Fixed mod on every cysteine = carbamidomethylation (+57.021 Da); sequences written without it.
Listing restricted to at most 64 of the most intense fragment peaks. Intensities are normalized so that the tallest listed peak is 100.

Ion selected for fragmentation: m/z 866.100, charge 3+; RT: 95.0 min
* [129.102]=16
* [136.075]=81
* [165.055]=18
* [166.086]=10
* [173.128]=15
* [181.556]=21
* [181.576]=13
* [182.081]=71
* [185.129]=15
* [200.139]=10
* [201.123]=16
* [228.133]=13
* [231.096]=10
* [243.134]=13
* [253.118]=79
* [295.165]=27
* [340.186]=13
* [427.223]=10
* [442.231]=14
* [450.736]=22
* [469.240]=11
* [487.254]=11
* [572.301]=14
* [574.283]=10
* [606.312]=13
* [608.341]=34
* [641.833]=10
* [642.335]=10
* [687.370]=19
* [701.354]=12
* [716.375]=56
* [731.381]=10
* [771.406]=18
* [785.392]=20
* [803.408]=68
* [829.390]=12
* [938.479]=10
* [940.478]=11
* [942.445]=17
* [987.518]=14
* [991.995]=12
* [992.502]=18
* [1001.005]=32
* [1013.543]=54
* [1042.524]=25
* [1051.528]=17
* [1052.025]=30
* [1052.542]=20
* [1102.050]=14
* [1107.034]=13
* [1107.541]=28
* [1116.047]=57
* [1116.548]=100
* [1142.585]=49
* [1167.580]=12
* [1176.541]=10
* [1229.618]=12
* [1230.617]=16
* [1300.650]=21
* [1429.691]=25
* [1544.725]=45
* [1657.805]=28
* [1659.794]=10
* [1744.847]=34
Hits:
- TVERMVSPIESAEDLSKQTEIAY	99%
Calculated mass: 2595.2738 Da
Share of listed intensity explained: 74%
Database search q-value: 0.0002
Protein match: Glutamate receptor 2 (GRIA2, P42262)
Protein positions: 646-668
Taxon: Homo sapiens
Observed mass: 2595.278 Da
Order taken from the database: T1-V2, E3-V6, K17-Q18
Explained peaks:
  136.075 immonium Y
  173.128 a2
  182.081 y1
  185.129 IA internal
  201.123 b2
  231.096 TE internal
  243.134 IE internal
  253.118 y2
  340.186 PIE internal
  450.736 b8++
  469.240 b4-NH3
  606.312 b11-H2O++
  641.833 b12-H2O++
  642.335 b12-H2O++ isotope
  716.375 b6
  785.392 b7-H2O
  803.408 b7
  991.995 b18-H2O++
  992.502 b18-H2O++ isotope
  1001.005 b18++
  1013.543 b9
  1042.524 b19-H2O++
  1051.528 b19++
  1052.025 b19++ isotope
  1107.034 b20-H2O++
  1107.541 b20-NH3++
  1116.047 b20++
  1116.548 b20++ isotope
  1142.585 b10
  1167.580 y10
  1229.618 b11
  1230.617 b11 isotope
  1300.650 b12
  1429.691 b13
  1544.725 b14
  1657.805 b15
  1744.847 b16

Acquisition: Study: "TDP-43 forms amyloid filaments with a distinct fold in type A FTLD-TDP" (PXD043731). The sample is from Homo sapiens. Digestion of the proteins employed chymotrypsin. Instrument = Orbitrap Eclipse; fragmentation = HCD.